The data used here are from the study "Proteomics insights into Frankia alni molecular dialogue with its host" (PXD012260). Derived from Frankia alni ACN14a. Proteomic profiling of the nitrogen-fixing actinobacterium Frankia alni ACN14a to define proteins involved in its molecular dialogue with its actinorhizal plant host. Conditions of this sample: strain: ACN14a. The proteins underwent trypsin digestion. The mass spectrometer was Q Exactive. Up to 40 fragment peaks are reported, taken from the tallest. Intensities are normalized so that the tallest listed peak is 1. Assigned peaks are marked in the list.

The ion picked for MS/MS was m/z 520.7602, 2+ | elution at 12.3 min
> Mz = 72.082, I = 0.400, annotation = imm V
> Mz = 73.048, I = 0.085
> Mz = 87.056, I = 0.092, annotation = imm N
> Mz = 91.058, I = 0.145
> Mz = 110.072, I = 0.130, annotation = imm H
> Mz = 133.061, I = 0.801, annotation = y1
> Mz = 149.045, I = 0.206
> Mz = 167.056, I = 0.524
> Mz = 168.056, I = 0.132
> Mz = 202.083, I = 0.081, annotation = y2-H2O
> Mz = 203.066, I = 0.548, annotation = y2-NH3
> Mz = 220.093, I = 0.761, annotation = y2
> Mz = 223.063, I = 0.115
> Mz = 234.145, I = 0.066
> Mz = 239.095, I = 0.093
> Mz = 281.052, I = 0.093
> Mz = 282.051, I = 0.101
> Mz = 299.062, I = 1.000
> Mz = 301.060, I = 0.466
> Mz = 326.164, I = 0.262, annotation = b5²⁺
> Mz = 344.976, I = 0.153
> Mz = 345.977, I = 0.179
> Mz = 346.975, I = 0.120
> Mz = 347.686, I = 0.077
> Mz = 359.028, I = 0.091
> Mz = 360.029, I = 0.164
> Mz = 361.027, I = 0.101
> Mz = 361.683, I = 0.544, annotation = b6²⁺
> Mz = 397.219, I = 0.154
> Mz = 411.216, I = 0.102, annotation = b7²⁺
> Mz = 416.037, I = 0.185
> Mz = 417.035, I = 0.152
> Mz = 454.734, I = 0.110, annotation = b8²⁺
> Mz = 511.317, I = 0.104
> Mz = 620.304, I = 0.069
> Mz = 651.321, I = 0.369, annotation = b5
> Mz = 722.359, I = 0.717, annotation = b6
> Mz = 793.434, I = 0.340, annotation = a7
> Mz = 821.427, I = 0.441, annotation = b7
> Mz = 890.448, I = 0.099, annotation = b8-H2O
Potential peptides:
#1 HRIEDAVSN [98%]
Chemical formula: C42H69N15O16
Precursor error: +1.1 ppm
Intensity explained: 56%
Bond coverage: 4 of 8
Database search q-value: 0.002
Specificity: one end was not made by the enzyme
Residues whose order the peaks leave open: H1-D5